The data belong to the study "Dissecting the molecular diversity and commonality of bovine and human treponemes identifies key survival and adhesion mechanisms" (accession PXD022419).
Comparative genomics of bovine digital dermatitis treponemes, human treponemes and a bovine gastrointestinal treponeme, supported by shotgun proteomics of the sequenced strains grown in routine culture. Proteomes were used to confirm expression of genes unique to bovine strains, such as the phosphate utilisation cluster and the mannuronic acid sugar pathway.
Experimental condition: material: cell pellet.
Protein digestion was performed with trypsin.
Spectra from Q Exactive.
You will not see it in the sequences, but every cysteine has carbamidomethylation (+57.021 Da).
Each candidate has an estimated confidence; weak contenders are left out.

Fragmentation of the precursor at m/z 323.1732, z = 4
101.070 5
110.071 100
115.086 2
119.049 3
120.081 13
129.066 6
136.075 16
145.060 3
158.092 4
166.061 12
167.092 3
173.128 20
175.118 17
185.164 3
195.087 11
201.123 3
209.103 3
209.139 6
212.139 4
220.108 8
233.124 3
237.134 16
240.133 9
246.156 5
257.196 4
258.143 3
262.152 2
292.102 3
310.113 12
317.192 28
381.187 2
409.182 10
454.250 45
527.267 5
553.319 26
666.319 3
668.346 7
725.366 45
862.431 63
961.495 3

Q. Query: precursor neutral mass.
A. M = (m/z − 1.00728) × 4 = 1288.664 Da.

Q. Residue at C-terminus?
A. R, arginine.

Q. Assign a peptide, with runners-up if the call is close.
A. AGSIVHGDVHAAR
Conf.: 99%

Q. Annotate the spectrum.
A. y1+ 175.12; y2+ 246.16; y3+ 317.19; y4+ 454.25; y5+ 553.32; y6+ 668.35; y7+ 725.37; y8+ 862.43; y9+ 961.50; b2+ 129.07; y1-NH3+ 158.09; a2+ 101.07; internal GS 145.06; internal HG-CO 167.09; internal SI-CO 173.13; internal HG 195.09; internal SI 201.12; internal HA 209.10; internal VH-CO 209.14; internal VH 237.13; internal GSI-H2O 240.13; internal GSI 258.14; internal HGD 310.11; internal VHGD 409.18; H immonium 110.07

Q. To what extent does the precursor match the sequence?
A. By calculation the m/z is 323.1732, which means an error of 0.0 ppm.